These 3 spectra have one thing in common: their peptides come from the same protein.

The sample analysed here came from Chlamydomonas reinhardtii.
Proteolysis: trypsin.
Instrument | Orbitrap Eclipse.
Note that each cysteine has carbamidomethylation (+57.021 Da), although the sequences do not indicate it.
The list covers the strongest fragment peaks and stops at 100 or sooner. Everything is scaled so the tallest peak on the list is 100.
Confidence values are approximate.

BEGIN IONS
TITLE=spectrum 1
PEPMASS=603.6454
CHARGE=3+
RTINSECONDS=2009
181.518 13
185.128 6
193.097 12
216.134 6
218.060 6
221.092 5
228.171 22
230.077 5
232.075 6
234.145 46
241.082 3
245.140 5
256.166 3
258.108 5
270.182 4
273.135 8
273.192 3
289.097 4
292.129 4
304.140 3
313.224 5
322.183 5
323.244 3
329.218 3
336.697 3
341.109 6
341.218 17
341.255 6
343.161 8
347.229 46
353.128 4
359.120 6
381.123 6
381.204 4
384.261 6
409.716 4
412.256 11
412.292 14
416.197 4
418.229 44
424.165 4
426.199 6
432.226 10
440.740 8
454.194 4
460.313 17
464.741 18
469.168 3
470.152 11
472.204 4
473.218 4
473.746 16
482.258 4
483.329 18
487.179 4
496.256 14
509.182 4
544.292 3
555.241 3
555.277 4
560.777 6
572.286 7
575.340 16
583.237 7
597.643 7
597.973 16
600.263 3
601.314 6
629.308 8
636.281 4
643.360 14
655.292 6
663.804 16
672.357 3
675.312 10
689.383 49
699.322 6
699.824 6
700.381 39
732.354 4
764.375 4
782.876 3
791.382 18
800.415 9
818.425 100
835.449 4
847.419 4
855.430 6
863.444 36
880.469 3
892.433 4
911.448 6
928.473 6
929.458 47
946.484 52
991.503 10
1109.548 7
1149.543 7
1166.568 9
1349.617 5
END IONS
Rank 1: VKLAACGYQENDILSK (prob. 99%)
Ions assigned: {"818.425": "y_7", "946.484": "y_8", "689.383": "y_6", "929.458": "y_8-NH3", "234.145": "y_2", "347.229": "y_3", "700.381": "b_7", "863.444": "b_8", "228.171": "b_2", "791.382": "y_14²⁺", "483.329": "b_5", "464.741": "y_8-H2O²⁺", "460.313": "y_4", "597.973": "parent-NH3³⁺", "473.746": "y_8²⁺", "575.340": "y_5", "663.804": "y_11²⁺", "496.256": "b_9²⁺", "412.292": "b_4", "643.360": "b_6", "193.097": "int. GY-CO", "991.503": "b_9", "675.312": "b_12²⁺", "432.226": "b_8²⁺", "1166.568": "y_10", "800.415": "y_7-H2O", "343.161": "int. NDI", "1109.548": "y_9", "597.643": "parent-H2O³⁺", "1149.543": "y_10-NH3", "384.261": "int. KLAA", "655.292": "y_11-NH3²⁺", "185.128": "int. LA", "855.430": "y_15²⁺", "341.255": "b_3", "928.473": "y_8-H2O", "699.824": "y_12²⁺ isotope", "232.075": "int. AC", "699.322": "y_12²⁺", "381.123": "int. CGY", "359.120": "int. END", "341.109": "int. END-H2O", "218.060": "int. CG", "560.777": "b_10²⁺", "216.134": "y_2-H2O", "221.092": "int. GY", "230.077": "int. ND", "258.108": "int. QE", "322.183": "b_6²⁺", "313.224": "int. KLA", "1349.617": "b_12", "416.197": "int. LAAC", "409.716": "y_7²⁺", "487.179": "int. QEND", "472.204": "int. ENDI", "292.129": "int. YQ", "509.182": "int. CGYQ", "555.277": "y_9²⁺", "835.449": "a_8", "289.097": "int. ACG", "256.166": "int. LAA", "782.876": "y_14-NH3²⁺", "323.244": "b_3-H2O", "672.357": "y_6-NH3", "329.218": "y_3-H2O"}

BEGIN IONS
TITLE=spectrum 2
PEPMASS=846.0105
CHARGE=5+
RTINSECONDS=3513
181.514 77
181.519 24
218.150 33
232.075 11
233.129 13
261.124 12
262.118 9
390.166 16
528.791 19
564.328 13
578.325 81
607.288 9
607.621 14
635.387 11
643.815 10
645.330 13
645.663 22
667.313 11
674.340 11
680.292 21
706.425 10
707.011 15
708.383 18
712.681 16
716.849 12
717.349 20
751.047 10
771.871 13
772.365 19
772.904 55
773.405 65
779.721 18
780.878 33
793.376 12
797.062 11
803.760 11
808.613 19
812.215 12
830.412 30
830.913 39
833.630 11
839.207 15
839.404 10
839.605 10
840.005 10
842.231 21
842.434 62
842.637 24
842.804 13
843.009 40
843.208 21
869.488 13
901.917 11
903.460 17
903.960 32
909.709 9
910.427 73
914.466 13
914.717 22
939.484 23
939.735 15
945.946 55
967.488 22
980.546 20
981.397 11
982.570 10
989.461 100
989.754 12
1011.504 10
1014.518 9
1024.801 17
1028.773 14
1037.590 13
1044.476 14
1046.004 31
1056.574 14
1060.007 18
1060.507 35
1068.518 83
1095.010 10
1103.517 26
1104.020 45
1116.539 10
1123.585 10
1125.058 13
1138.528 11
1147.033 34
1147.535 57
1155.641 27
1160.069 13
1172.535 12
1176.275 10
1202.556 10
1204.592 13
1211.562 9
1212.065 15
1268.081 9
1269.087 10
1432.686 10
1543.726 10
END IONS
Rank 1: RKFGPIGWNVPYEFNQSDLSACVQFLQNHLSEMDAK (prob. 99%)
Ions assigned: {"989.461": "y_17²⁺", "1068.518": "b_18²⁺", "578.325": "b_10²⁺", "910.427": "y_15²⁺", "773.405": "b_13²⁺ isotope", "1147.535": "y_20²⁺ isotope", "772.904": "b_13²⁺", "945.946": "y_16²⁺", "1104.020": "y_19²⁺ isotope", "830.913": "y_14²⁺ isotope", "1060.507": "b_18-NH3²⁺ isotope", "1147.033": "y_20²⁺", "218.150": "y_2", "780.878": "y_13²⁺", "903.960": "b_15²⁺ isotope", "1046.004": "y_18²⁺", "830.412": "y_14²⁺", "1155.641": "b_10", "1103.517": "y_19²⁺", "967.488": "b_16²⁺", "645.663": "b_16³⁺ isotope", "680.292": "y_6", "717.349": "y_12²⁺ isotope", "772.365": "y_13-NH3²⁺", "528.791": "b_9²⁺", "1060.007": "b_18-NH3²⁺", "708.383": "b_12²⁺", "903.460": "b_15²⁺", "712.681": "b_18³⁺", "390.166": "int. PYE", "1056.574": "b_9", "1044.476": "y_9", "607.621": "y_15³⁺ isotope", "233.129": "int. PY-CO", "1125.058": "b_19²⁺", "771.871": "y_13-H2O²⁺", "645.330": "b_16³⁺", "1160.069": "b_20-NH3²⁺", "1172.535": "y_10", "261.124": "int. PY", "716.849": "y_12²⁺", "793.376": "y_7", "674.340": "b_17³⁺", "1138.528": "y_20-NH3²⁺", "901.917": "y_15-NH3²⁺", "232.075": "int. AC", "1095.010": "y_19-NH3²⁺", "1116.539": "b_19-NH3²⁺", "1432.686": "y_12", "1543.726": "y_13-NH3", "1202.556": "y_21-NH3²⁺", "1268.081": "y_22²⁺", "262.118": "int. FN", "607.288": "y_15³⁺"}

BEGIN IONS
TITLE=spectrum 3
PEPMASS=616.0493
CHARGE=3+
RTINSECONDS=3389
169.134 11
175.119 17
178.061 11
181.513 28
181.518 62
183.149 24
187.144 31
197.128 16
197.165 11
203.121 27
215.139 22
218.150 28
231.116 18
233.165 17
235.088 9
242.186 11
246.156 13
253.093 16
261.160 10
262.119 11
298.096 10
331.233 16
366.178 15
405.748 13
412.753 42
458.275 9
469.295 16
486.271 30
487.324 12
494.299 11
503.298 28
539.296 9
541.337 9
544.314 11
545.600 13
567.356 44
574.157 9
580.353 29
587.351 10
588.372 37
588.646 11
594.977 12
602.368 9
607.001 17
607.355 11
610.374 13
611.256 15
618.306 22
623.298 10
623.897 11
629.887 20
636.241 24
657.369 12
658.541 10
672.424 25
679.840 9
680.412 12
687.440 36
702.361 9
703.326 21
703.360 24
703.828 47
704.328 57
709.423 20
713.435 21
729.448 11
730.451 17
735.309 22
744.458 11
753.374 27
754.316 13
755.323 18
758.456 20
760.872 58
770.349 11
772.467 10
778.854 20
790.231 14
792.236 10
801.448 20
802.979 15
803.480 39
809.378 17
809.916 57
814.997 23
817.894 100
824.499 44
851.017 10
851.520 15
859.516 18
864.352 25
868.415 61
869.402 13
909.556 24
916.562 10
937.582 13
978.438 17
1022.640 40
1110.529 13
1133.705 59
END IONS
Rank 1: KLFNPLPVLHVTGVLAK (prob. 99%)
Ions assigned: {"1133.705": "y_11", "567.356": "y_11²⁺", "824.499": "y_8", "412.753": "y_8²⁺", "1022.640": "b_9", "588.372": "y_6", "687.440": "y_7", "486.271": "b_4-NH3", "580.353": "b_10²⁺", "218.150": "y_2", "503.298": "b_4", "672.424": "y_13²⁺", "909.556": "b_8", "814.997": "b_15²⁺", "713.435": "b_6", "629.887": "b_11²⁺", "758.456": "b_14²⁺", "859.516": "y_16²⁺", "469.295": "y_9²⁺", "331.233": "y_3", "851.520": "y_16-NH3²⁺ isotope", "802.979": "y_15²⁺", "937.582": "y_9", "610.374": "parent-NH3³⁺", "405.748": "b_7²⁺", "680.412": "b_12²⁺", "487.324": "y_5", "729.448": "y_14²⁺", "623.897": "y_12²⁺", "242.186": "b_2", "851.017": "y_16-NH3²⁺"}

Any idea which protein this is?
AAA+ ATPase domain-containing protein (CHLRE_11g476050v5, A0A2K3D8D3).